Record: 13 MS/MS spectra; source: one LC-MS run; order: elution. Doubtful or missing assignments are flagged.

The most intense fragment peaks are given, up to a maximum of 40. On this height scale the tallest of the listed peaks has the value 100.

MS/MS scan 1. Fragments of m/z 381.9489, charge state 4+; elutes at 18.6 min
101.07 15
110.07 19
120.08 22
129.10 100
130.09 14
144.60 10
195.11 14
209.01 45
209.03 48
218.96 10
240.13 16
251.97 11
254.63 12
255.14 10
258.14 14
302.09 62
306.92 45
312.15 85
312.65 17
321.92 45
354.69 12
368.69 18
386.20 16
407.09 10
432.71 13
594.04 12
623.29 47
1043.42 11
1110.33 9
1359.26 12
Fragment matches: 101.07 Q immonium, 110.07 H immonium, 129.10 y1-H2O, 130.09 y1-NH3, 254.63 b4^2+, 258.14 y2-NH3, 312.15 b5^2+, 368.69 b6^2+, 386.20 y3-H2O, 432.71 b7^2+, 623.29 b5
Proposed sequence: HRVDDIQKEEQK, 90%
Monoisotopic mass: 1523.7692 Da; Stretches of unproven order: H1-D4, K8-K12

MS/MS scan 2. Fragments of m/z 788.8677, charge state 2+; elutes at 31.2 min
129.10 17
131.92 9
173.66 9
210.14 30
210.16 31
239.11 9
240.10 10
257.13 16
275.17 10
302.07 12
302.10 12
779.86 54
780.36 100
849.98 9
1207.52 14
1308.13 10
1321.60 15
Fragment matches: 129.10 y1-H2O, 239.11 b2-H2O, 240.10 b2-NH3, 257.13 b2, 275.17 y2, 779.86 prec-H2O^2+, 780.36 prec-NH3^2+, 1207.52 y9
Proposed sequence: QQLEMEREEEQK, 90%
Monoisotopic mass: 1575.7199 Da; Stretches of unproven order: E4-E10, Q11-K12

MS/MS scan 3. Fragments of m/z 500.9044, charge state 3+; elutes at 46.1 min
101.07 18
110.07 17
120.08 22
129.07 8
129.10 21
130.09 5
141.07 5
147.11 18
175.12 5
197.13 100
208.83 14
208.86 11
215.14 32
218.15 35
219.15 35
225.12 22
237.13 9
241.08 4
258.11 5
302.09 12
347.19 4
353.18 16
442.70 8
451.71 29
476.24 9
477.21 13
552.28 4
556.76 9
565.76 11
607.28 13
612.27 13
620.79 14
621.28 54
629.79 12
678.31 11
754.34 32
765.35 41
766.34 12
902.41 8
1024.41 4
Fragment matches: 101.07 Q immonium, 110.07 H immonium, 129.10 y1-H2O, 130.09 y1-NH3, 147.11 y1, 215.14 a2, 218.15 y2, 225.12 b2-H2O, 237.13 int. VH, 258.11 int. QE, 347.19 y3, 353.18 b3-H2O, 442.70 y8-H2O^2+, 451.71 y8^2+, 476.24 y4, 556.76 y10-H2O^2+, 565.76 y10^2+, 607.28 y5, 620.79 y11-H2O^2+, 621.28 y11-NH3^2+, 629.79 y11^2+, 678.31 y6, 765.35 y7, 902.41 y8
Proposed sequence: ELQEVHSAMEEAK, 99%
Monoisotopic mass: 1499.6926 Da; Stretches of unproven order: E1-L2, E4-V5

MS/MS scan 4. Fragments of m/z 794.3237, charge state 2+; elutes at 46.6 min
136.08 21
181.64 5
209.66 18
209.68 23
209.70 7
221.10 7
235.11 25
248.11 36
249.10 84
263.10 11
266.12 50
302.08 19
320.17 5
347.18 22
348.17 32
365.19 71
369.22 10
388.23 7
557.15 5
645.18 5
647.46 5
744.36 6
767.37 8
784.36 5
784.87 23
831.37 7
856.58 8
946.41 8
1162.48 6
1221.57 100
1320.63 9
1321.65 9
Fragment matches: 136.08 Y immonium, 235.11 a2, 263.10 b2, 369.22 y3, 744.36 y7, 831.37 y8, 946.41 y9, 1162.48 y11
Proposed sequence: DFYDTDSGGNM(ox)PPR, 90%
Monoisotopic mass: 1586.6307 Da; Stretches of unproven order: D1-F2, D4-T5, G8-M11, P12-R14
Likely interfering peptide: QHVPVEEYTDNVR, charge 2, m/z 793.38; its peaks: 266.12 b2, 365.19 b3, 388.23 y3, 767.37 y6, 1221.57 y10

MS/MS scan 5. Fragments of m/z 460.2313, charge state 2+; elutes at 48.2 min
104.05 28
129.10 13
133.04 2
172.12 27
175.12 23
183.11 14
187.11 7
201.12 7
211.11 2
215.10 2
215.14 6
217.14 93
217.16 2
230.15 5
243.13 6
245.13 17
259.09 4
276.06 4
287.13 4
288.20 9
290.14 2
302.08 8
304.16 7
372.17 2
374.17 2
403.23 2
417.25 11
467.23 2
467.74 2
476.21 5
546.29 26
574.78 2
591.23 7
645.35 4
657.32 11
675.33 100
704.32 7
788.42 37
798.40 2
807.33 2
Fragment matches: 104.05 M immonium, 175.12 y1, 215.14 int. LE-CO, 217.14 a2, 243.13 int. LE, 245.13 b2, 259.09 int. EE, 287.13 y2-NH3, 304.16 y2, 372.17 int. LEE, 374.17 b3, 546.29 y4, 657.32 y5-H2O, 675.33 y5, 788.42 y6
Proposed sequence: MLEEIER, 99%
Monoisotopic mass: 918.4481 Da; Stretches of unproven order: E4-I5

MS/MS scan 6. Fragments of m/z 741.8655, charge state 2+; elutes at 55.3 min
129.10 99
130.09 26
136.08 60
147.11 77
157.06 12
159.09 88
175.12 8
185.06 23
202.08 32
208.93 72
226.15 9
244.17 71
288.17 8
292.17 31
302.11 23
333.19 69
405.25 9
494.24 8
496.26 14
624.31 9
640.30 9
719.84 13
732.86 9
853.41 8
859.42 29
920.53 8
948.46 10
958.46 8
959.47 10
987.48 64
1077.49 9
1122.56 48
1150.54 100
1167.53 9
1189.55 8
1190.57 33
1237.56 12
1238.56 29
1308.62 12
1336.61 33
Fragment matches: 129.10 y1-H2O, 130.09 y1-NH3, 136.08 Y immonium, 147.11 y1, 159.09 W immonium, 333.19 y2, 494.24 b8^2+, 496.26 y3, 624.31 y4, 732.86 prec-H2O^2+, 859.42 b7, 987.48 b8, 1150.54 b9, 1308.62 a10, 1336.61 b10
Proposed sequence: TRLEETEQYWK, 90%
Monoisotopic mass: 1481.7151 Da; Stretches of unproven order: T1-E7

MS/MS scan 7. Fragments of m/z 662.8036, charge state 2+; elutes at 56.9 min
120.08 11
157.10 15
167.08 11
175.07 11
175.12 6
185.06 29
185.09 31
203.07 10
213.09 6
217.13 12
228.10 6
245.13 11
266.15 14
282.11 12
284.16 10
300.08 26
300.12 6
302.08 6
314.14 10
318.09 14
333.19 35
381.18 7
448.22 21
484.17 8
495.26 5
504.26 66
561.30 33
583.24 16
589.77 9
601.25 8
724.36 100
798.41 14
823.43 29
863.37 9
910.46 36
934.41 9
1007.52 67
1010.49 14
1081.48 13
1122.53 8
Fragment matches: 157.10 int. PS-CO, 167.08 int. PS-H2O, 175.07 a2, 175.12 y1, 185.06 b2-H2O, 185.09 int. PS, 203.07 b2, 213.09 int. DP, 266.15 int. PSV-H2O, 282.11 int. SDP-H2O, 284.16 int. PSV, 300.08 b3-H2O, 300.12 int. SDP, 318.09 b3, 333.19 y3, 448.22 y4, 484.17 b5-H2O, 495.26 y9-H2O^2+, 504.26 y9^2+, 561.30 y5, 583.24 b6-H2O, 601.25 b6, 724.36 y6, 823.43 y7, 910.46 y8, 1007.52 y9
Proposed sequence: DSDPSVYLDGTR, 99%
Monoisotopic mass: 1323.5943 Da; Stretches of unproven order: D1-S2, G10-T11

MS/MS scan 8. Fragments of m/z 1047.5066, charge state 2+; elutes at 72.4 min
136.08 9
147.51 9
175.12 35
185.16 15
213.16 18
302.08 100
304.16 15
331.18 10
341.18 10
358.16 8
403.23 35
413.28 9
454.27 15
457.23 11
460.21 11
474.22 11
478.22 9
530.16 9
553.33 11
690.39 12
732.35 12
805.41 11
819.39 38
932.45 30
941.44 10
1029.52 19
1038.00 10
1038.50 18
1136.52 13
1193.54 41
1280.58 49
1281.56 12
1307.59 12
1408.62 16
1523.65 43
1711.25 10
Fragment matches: 175.12 y1, 185.16 a2, 213.16 b2, 304.16 y2, 403.23 y3, 454.27 b5-H2O, 553.33 b6-H2O, 732.35 y6, 819.39 y7, 932.45 y8, 941.44 y18^2+, 1038.50 prec-H2O^2+, 1136.52 y10, 1193.54 y11, 1280.58 y12, 1408.62 y13, 1523.65 y14
Proposed sequence: LVTGTVDQSGGM(ox)LSDDVVER, 99%
Monoisotopic mass: 2092.9947 Da; Stretches of unproven order: L1-V2, T3-V6, G11-M12, D15-V17

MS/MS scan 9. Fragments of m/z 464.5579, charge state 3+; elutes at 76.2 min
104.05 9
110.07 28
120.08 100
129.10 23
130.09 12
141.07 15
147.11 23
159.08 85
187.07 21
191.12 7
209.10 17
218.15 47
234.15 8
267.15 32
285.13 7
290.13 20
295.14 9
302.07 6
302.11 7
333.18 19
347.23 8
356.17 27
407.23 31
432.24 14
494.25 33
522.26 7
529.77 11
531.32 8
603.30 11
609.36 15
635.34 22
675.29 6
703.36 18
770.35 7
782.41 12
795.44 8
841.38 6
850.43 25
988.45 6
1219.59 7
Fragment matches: 110.07 H immonium, 120.08 F immonium, 129.10 y1-H2O, 130.09 y1-NH3, 147.11 y1, 159.08 a2, 187.07 b2, 209.10 int. AH, 218.15 y2, 285.13 int. HF, 333.18 y3, 356.17 int. FAH, 432.24 y4, 494.25 y9^2+, 529.77 y10^2+, 531.32 y5, 603.30 y11^2+, 703.36 y7, 850.43 y8
Proposed sequence: DAFAHFGDVVDAK, 99%
Monoisotopic mass: 1390.6517 Da; Stretches of unproven order: D1-A2, G7-D8

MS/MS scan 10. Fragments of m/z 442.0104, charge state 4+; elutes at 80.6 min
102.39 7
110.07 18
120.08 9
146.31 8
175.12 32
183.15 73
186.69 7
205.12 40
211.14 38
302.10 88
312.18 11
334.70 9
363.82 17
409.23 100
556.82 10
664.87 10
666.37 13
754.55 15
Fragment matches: 110.07 H immonium, 175.12 y1, 183.15 a2, 205.12 y3^2+, 211.14 b2, 312.18 y2, 409.23 y3, 664.87 y12^2+, 666.37 y6
Proposed sequence: LPILGNIHQLGSLPHR, 45%; or LPLLGNIHQLGSLPHR, 45%
The sequence fits with Ile and with Leu.

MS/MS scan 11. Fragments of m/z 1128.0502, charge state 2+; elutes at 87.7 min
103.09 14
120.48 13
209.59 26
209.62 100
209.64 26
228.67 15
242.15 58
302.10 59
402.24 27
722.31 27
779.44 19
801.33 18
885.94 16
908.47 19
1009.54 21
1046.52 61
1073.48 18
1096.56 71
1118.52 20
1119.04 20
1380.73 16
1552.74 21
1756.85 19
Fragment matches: 242.15 b2, 402.24 y3, 779.44 y6, 908.47 y7, 1009.54 y8, 1096.56 y9, 1119.04 prec-H2O^2+, 1380.73 y12, 1552.74 y14, 1756.85 y16
Proposed sequence: LQEQGFGDGNISTETYLNLR, 90%
Monoisotopic mass: 2254.0866 Da; Stretches of unproven order: L1-Q2, E3-Q4, G5-F6, G7-D8, G9-I11, T15-L17, N18-R20

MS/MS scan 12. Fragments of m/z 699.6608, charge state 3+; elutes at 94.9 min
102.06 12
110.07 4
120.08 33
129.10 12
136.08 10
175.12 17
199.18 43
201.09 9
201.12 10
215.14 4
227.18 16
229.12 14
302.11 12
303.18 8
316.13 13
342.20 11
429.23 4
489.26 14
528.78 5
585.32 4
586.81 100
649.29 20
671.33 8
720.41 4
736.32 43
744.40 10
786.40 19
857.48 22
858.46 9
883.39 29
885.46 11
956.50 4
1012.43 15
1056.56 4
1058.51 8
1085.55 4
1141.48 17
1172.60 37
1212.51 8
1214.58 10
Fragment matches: 102.06 E immonium, 120.08 F immonium, 175.12 y1, 303.18 y2, 489.26 y3, 649.29 y4, 736.32 y5, 786.40 b7, 857.48 a8, 883.39 y6, 885.46 b8, 956.50 b9, 1012.43 y7, 1085.55 b10, 1141.48 y8, 1212.51 y9, 1214.58 b11
Proposed sequence: SKVDIENVAEEFSC(cam)WQR, 98%
Monoisotopic mass: 2095.9633 Da; Stretches of unproven order: S1-N7

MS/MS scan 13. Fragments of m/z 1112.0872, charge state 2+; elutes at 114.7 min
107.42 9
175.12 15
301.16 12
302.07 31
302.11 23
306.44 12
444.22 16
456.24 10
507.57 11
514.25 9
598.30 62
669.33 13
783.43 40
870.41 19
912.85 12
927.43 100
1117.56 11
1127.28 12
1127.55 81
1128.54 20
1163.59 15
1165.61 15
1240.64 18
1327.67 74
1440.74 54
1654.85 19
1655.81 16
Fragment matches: 175.12 y1, 598.30 y4, 669.33 y5, 783.43 b8, 870.41 y8, 927.43 y9, 1127.55 y11, 1240.64 y12, 1327.67 y13, 1440.74 y14, 1654.85 y16
Proposed sequence: AILDGVDVLSLSLGGGSAPYYR, 90%
Monoisotopic mass: 2222.1583 Da; Stretches of unproven order: A1-V6, D7-V8, S12-L13, G15-S17, P19-Y21

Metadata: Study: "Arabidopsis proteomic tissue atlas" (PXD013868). This sample is of Arabidopsis thaliana origin. Conditions of this sample: strain: Columbia-0; genotype: wild type. Digestion was done with trypsin. Mass spectrometer Q Exactive HF, fragmentation HCD.